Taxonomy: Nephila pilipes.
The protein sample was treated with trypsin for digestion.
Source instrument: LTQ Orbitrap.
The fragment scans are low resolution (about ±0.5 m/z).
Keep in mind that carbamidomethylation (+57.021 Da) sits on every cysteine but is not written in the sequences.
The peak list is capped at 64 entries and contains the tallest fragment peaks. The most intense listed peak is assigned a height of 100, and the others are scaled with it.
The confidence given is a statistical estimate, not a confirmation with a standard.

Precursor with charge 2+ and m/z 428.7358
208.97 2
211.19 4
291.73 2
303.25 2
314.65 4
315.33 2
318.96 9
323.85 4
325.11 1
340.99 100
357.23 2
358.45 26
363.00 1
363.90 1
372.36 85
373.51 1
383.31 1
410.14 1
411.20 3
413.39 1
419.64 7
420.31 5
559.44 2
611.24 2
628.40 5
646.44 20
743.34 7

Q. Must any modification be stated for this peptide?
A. None to report.

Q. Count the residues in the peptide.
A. 7 residues long.

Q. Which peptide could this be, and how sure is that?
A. IPSQQQR, probability 95%

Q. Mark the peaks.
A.
mz,ion
559.44,y4
646.44,y5 +S
323.85,y5++
743.34,y6 +P
372.36,y6++
211.19,b2 +IP
628.40,y5-H2O

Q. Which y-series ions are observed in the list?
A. y4, y5 and y6.

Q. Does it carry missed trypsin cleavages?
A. The peptide contains none.

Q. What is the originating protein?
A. Tubuliform egg casing silk strands structural domain-containing protein (NPIL_571941, A0A8X6MY14), residues 540 to 546.

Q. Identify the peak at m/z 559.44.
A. m/z 559.44 is y4: the last 4 residues (QQQR), charge 1+.